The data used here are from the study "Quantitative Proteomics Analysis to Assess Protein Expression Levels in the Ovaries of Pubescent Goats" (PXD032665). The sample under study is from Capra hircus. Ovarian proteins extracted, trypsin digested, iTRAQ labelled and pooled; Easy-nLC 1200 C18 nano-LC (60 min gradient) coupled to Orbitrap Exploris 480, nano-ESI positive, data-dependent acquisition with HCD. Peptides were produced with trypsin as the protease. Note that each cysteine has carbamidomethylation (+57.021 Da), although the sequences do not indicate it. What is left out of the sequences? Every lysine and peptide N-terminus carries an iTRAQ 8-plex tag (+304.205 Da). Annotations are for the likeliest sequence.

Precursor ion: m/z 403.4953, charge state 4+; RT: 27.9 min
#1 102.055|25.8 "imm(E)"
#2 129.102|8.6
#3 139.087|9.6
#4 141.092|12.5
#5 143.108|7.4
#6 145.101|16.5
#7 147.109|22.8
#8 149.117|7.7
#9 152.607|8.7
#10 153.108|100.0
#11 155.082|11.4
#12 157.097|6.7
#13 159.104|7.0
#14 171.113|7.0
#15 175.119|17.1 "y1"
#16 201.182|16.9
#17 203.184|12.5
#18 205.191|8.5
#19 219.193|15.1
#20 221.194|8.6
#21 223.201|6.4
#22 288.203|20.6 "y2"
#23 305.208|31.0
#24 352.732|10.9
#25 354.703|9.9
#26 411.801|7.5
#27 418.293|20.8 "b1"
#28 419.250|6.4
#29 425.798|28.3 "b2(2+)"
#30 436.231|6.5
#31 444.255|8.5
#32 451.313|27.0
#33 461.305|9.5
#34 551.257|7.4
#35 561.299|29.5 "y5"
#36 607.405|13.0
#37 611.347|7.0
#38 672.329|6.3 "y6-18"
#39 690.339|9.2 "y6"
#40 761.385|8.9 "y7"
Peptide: LKAEGSEIR, probability 0.99
Modified residues: only the fixed ones
Elemental formula: C56[13C]14H123N19[15N]2O21
Theoretical neutral mass: 1609.9613 Da
Mass error: -5.7 ppm
Bonds covered: 6 of 8
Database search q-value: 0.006
Neutral mass: 1609.952 Da
Order not fixed by the main ion series: G5-E7